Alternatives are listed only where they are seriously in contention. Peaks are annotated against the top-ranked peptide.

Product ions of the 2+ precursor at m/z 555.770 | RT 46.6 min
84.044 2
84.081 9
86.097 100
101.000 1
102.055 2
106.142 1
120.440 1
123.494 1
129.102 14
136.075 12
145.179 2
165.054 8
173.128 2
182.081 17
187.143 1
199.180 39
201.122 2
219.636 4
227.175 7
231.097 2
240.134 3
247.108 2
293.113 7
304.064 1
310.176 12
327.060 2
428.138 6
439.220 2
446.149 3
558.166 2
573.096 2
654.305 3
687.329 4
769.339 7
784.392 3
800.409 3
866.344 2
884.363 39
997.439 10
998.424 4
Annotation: immonium E-H2O (84.044), immonium K-NH3 (84.081), immonium L/I (86.097), immonium E (102.055), immonium Y (136.075), y1 (182.081), a2 (199.180), b2 (227.175), TE internal (231.097), y2 (310.176), y3 (439.220), DDNT internal (446.149), y5 (654.305), y6 (769.339), y7-H2O (866.344), y7 (884.363), y8 (997.439)
Proposed sequence: ILDDNTEKY
Reliability: near certain
Chemical formula: C48H75N11O19 | Intensity explained: 78% | Cleavages seen: 7 of 8 | Observed mass: 1109.525 Da

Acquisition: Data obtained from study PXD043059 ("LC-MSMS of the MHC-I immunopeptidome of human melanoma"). The sample under study is from Homo sapiens. Experimental condition: extract: MHC class I immunoprecipitated peptides. Note that the peptides were measured with no protease digestion. Acquired on orbitrap.